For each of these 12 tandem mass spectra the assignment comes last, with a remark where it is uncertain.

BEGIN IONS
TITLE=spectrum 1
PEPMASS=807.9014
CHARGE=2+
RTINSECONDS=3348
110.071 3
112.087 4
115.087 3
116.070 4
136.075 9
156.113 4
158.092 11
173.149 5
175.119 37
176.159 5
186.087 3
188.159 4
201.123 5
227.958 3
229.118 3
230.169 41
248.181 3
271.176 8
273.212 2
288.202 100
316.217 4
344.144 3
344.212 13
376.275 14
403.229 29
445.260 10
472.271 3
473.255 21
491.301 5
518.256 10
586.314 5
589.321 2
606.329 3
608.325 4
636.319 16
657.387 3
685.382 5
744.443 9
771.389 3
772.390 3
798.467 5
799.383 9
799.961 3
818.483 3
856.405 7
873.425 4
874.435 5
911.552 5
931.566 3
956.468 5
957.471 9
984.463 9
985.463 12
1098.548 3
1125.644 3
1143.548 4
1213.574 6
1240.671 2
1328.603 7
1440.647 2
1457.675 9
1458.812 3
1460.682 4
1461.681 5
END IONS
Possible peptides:
#1 (+229.16)-NEYYGQLN(+0.98)DLR (prob. 0.99)
Fragment assignments: {"y1": 175.12, "y2": 288.20, "y3": 403.23, "y4": 518.26, "b1": 344.21, "b2": 473.26, "b3": 636.32, "b4": 799.38, "b5": 856.41, "b6": 984.46, "y1-NH3": 158.09, "y2-NH3": 271.18, "a1": 316.22, "a2": 445.26, "a3": 608.33, "a4": 771.39, "a6": 956.47, "int(GQ)": 186.09, "int(LN(+0.98)-CO)": 201.12, "int(LN(+0.98))": 229.12, "int(LN(+0.98)D)": 344.14, "imm. R-NH3": 112.09, "imm. Y": 136.08, "whole tag": 230.17}

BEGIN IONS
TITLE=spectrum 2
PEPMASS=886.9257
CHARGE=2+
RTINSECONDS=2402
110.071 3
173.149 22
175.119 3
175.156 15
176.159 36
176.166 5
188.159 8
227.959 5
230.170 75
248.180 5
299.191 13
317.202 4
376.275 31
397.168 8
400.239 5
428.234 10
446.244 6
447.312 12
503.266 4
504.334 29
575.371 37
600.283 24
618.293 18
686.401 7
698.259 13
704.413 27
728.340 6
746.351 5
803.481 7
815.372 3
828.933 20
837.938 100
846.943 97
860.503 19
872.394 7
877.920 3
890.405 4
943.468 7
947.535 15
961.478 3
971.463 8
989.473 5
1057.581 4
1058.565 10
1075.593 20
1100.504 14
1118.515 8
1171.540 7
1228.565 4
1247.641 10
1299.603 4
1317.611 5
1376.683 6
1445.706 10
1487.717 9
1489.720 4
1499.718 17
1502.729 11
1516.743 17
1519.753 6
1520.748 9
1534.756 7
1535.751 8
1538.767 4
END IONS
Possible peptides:
#1 (+229.16)-S(+79.97)EGDQSGVEAGAK(+229.16) (prob. 0.99)
Fragment assignments: {"y1": 376.28, "y2": 447.31, "y3": 504.33, "y4": 575.37, "y5": 704.41, "y6": 803.48, "y7": 860.50, "y8": 947.54, "y9": 1075.59, "y11": 1247.64, "y12": 1376.68, "b1": 397.17, "b4": 698.26, "y5-H2O": 686.40, "y9-H2O": 1057.58, "y9-NH3": 1058.57, "b2-H3PO4": 428.23, "b4-H3PO4": 600.28, "b5-H3PO4": 728.34, "b6-H3PO4": 815.37, "b7-H3PO4": 872.39, "b8-H3PO4": 971.46, "b9-H3PO4": 1100.50, "b10-H3PO4": 1171.54, "b11-H3PO4": 1228.57, "b12-H3PO4": 1299.60, "precursor-H3PO4(2+)": 837.94, "precursor-H2O(2+)": 877.92, "whole tag": 230.17}

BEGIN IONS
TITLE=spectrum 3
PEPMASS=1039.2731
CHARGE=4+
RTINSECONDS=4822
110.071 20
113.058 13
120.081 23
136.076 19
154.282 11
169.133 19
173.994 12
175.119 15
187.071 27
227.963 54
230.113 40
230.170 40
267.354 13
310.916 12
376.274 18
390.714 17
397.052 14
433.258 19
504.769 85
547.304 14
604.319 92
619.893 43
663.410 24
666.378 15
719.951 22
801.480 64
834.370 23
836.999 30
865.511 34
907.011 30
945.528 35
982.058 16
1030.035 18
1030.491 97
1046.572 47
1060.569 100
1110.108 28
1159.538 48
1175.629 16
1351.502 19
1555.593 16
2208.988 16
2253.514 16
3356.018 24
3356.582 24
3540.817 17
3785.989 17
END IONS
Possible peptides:
#1 RVLNK(+229.16)LGLDSLYAGC(+57.02)TEVTGEEFNVEPVDDGPGAFR (prob. 0.90)
Fragment assignments: {"y1": 175.12, "y5": 547.30, "y6": 604.32, "y8": 834.37, "y10": 1030.49, "y11": 1159.54, "b9(2+)": 619.89, "b10(2+)": 663.41, "b11(2+)": 719.95, "b12(2+)": 801.48, "b13(2+)": 837.00, "b14(2+)": 865.51, "b15(2+)": 945.53, "b17(2+)": 1060.57, "b18(2+)": 1110.11, "b2-NH3(2+)": 120.08, "int(GE)": 187.07, "imm. Y": 136.08, "whole tag": 230.17}

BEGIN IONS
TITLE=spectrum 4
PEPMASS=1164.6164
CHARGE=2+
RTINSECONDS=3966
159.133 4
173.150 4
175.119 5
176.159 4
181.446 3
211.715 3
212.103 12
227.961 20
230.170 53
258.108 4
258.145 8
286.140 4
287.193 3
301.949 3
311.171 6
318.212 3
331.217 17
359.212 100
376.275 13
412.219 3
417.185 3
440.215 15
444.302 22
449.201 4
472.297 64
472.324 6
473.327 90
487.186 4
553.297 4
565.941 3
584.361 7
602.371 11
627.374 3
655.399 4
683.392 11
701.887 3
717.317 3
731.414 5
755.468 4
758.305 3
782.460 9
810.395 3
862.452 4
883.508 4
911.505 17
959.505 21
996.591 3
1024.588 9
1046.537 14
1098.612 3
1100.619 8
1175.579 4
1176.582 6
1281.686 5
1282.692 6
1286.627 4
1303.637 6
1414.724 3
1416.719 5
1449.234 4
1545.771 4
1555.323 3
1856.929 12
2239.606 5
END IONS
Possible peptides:
#1 (+229.16)-Q(+0.98)IPNVEIQESPMEEPK(+229.16) isolated at M+1 (prob. 0.90)
Fragment assignments: {"y1": 376.28, "y2": 473.33, "y3": 602.37, "y4": 731.41, "y5": 862.45, "y6": 959.51, "y7": 1046.54, "y8": 1175.58, "y9": 1303.64, "y10": 1416.72, "y11": 1545.77, "b1": 359.21, "b2": 472.30, "b4": 683.39, "b5": 782.46, "b6": 911.51, "b7": 1024.59, "b9": 1281.69, "y3-H2O": 584.36, "a1": 331.22, "a2": 444.30, "a4": 655.40, "a6": 883.51, "a7": 996.59, "int(PN)": 212.10, "int(QE)": 258.11, "int(PNV)": 311.17, "int(PNVE)": 440.22, "int(PMEE)": 487.19, "int(PNVEI)": 553.30, "whole tag": 230.17, "y8+i": 1176.58, "b9+i": 1282.69}

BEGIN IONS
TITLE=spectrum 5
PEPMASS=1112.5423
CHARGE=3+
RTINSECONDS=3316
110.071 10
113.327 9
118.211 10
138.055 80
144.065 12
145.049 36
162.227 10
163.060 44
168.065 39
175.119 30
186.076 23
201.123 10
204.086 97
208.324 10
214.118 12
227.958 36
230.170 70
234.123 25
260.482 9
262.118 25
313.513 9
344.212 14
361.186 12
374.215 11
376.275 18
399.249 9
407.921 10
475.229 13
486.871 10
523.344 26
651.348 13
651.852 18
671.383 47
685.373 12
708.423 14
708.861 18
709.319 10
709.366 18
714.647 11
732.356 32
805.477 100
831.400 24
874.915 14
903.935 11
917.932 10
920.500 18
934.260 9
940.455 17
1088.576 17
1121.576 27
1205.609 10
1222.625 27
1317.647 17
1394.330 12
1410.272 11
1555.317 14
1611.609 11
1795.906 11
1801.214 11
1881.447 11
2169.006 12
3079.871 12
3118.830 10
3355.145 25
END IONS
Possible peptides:
#1 (+229.16)-NC(+57.02)LDK(+229.16)PDDEDSSAINDSSIEPTVQAR isolated at M+1 (prob. 0.85)
#2 (+229.16)-NC(+57.02)LDK(+229.16)PDDEDSSAIN(+0.98)DSSIEPTVQAR (prob. 0.05)
The 1 Da shift has two readings: isotope or deamidation.
Fragment assignments for the leading candidate: {"y1": 175.12, "y3": 374.22, "y6": 671.38, "b1": 344.21, "b4": 732.36, "b7(2+)": 651.35, "b8(2+)": 708.86, "b12(2+)": 917.93, "whole tag": 230.17, "b7(2+)+i": 651.85, "b8(2+)+i": 709.37}

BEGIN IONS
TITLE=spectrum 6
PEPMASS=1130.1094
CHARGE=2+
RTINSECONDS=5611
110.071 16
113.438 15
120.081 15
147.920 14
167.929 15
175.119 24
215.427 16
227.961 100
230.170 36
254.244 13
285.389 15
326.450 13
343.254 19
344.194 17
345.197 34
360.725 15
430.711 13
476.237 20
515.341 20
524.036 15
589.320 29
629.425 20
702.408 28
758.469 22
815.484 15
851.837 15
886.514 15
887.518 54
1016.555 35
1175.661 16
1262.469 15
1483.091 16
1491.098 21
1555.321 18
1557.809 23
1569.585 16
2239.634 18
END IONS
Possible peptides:
#1 (+229.16)-DMLLLAATPEDQSLWVAR isolated at M+1 (prob. 0.90)
Fragment assignments: {"y1": 175.12, "b1": 345.20, "b2": 476.24, "b3": 589.32, "b4": 702.41, "b5": 815.48, "whole tag": 230.17}

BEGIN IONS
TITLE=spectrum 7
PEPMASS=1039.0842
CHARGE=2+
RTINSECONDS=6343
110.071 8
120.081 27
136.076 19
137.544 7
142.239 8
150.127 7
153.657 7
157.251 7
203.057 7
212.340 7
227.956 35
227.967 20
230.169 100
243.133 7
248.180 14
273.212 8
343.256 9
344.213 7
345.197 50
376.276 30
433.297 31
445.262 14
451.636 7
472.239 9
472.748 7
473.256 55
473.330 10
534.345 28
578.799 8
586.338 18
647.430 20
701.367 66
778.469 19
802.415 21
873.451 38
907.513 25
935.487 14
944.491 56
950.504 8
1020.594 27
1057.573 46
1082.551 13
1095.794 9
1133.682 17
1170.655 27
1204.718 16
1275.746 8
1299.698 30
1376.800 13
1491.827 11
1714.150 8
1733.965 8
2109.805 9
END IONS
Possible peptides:
#1 (+229.16)-N(+0.98)QIDTAALIEMLTGK(+229.16) (prob. 0.60)
#2 (+229.16)-NQ(+0.98)IDTAALIEMLTGK(+229.16) (prob. 0.40)
Positional isomers that this scan does not fully resolve.
Fragment assignments for the leading candidate: {"y1": 376.28, "y2": 433.30, "y3": 534.35, "y4": 647.43, "y5": 778.47, "y6": 907.51, "y7": 1020.59, "y8": 1133.68, "y9": 1204.72, "y10": 1275.75, "y11": 1376.80, "y12": 1491.83, "b1": 345.20, "b2": 473.26, "b3": 586.34, "b4": 701.37, "b5": 802.42, "b6": 873.45, "b7": 944.49, "b8": 1057.57, "b9": 1170.66, "b10": 1299.70, "a2": 445.26, "int(IE)": 243.13, "whole tag": 230.17}

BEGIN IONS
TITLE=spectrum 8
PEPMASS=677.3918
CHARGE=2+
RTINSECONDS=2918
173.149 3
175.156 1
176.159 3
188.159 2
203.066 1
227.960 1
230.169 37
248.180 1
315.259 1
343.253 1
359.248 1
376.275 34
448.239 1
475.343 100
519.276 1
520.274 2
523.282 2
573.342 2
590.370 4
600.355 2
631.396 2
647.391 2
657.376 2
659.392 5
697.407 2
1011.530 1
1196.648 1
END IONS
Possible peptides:
#1 (+229.16)-IAQDASYK(+229.16) (prob. 0.55)
Fragment assignments: {"y1": 376.28, "y4": 697.41, "y7": 1011.53, "b1": 343.25, "b4": 657.38, "y1-NH3": 359.25, "a1": 315.26, "whole tag": 230.17}

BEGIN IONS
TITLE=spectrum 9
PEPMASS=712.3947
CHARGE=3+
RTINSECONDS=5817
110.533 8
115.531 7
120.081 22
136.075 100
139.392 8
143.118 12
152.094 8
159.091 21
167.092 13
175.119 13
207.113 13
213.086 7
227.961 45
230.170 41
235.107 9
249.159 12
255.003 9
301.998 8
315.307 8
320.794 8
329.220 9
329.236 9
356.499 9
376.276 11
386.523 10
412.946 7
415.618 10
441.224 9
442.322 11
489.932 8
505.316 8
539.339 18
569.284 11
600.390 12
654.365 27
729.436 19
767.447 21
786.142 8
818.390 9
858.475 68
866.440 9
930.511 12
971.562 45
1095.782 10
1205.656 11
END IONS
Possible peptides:
#1 (+229.16)-VLGTEELYAYLDK(+229.16)Y (prob. 0.99)
Fragment assignments: {"y2": 539.34, "y3": 654.37, "y4": 767.45, "y5": 930.51, "b1": 329.24, "b2": 442.32, "b4": 600.39, "b5": 729.44, "b6": 858.48, "b7": 971.56, "b9": 1205.66, "int(YA-CO)": 207.11, "int(YA)": 235.11, "imm. Y": 136.08, "whole tag": 230.17}

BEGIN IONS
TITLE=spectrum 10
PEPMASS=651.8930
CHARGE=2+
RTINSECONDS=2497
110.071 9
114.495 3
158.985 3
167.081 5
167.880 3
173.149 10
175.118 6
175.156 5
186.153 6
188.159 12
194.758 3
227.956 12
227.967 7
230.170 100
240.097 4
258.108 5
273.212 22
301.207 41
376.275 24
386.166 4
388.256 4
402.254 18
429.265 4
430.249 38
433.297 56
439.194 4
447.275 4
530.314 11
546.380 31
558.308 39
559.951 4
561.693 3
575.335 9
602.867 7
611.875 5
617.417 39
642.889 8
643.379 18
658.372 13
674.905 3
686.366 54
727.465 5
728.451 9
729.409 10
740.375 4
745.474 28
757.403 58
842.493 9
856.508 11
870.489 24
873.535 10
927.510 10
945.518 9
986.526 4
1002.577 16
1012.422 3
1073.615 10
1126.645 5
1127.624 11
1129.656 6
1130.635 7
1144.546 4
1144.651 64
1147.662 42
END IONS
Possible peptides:
#1 (+229.16)-AQ(+0.98)QQALGK(+229.16) (prob. 0.98)
Fragment assignments: {"y1": 376.28, "y2": 433.30, "y3": 546.38, "y4": 617.42, "y5": 745.47, "y6": 873.54, "y7": 1002.58, "b1": 301.21, "b2": 430.25, "b3": 558.31, "b4": 686.37, "b5": 757.40, "b6": 870.49, "b7": 927.51, "y5-NH3": 728.45, "y6-NH3": 856.51, "b5-NH3": 740.38, "a1": 273.21, "a2": 402.25, "a3": 530.31, "a4": 658.37, "a5": 729.41, "a6": 842.49, "precursor-H2O(2+)": 642.89, "precursor-NH3(2+)": 643.38, "int(Q(+0.98)Q)": 258.11, "int(Q(+0.98)QQ)": 386.17, "whole tag": 230.17}

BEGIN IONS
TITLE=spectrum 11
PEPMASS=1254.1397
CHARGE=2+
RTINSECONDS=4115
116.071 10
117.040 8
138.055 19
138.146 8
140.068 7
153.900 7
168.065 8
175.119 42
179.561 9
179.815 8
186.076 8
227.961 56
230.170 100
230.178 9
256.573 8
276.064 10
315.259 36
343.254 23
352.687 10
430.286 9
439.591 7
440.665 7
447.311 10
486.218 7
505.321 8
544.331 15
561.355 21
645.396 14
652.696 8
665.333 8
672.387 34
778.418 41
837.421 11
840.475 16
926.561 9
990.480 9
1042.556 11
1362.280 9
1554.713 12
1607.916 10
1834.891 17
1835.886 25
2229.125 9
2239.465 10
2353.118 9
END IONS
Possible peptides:
#1 (+229.16)-ISNQPALQNSGLC(+57.02)DIGSFQAR isolated at M+2 (prob. 0.70)
#2 (+229.16)-ISNQPALQN(+0.98)SGLC(+57.02)DIGSFQAR isolated at M+1 (prob. 0.10)
#3 (+229.16)-ISNQPALQ(+0.98)NSGLC(+57.02)DIGSFQAR isolated at M+1 (prob. 0.10)
The 1 Da shift has two readings: isotope or deamidation.
Fragment assignments for the leading candidate: {"y1": 175.12, "y6": 665.33, "y7": 778.42, "b1": 343.25, "b2": 430.29, "b3": 544.33, "b4": 672.39, "b6": 840.48, "a1": 315.26, "whole tag": 230.17}

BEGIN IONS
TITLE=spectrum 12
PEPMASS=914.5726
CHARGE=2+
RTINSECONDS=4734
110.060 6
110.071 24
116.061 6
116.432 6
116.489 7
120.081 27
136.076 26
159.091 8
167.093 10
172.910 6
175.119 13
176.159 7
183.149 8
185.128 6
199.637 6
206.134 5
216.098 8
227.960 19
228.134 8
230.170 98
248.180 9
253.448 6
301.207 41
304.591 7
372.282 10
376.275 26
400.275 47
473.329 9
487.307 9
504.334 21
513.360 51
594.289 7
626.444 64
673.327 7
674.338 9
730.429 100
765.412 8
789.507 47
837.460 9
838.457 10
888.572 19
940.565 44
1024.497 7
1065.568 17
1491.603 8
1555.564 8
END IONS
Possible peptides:
#1 (+229.16)-AVIIYVPIPQ(+0.98)QK(+229.16) (prob. 0.90)
Fragment assignments: {"y1": 376.28, "y2": 504.33, "y4": 730.43, "y6": 940.57, "b1": 301.21, "b2": 400.28, "b3": 513.36, "b4": 626.44, "b5": 789.51, "b6": 888.57, "y2-NH3": 487.31, "a2": 372.28, "imm. Y": 136.08, "whole tag": 230.17}

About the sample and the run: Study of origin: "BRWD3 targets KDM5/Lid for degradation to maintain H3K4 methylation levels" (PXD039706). Sample: Drosophila melanogaster. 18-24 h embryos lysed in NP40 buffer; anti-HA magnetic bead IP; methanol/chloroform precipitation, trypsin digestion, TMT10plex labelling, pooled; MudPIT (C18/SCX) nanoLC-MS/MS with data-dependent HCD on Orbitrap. The protease here was trypsin. The measurements used Orbitrap Fusion as the mass spectrometer and HCD for fragmentation.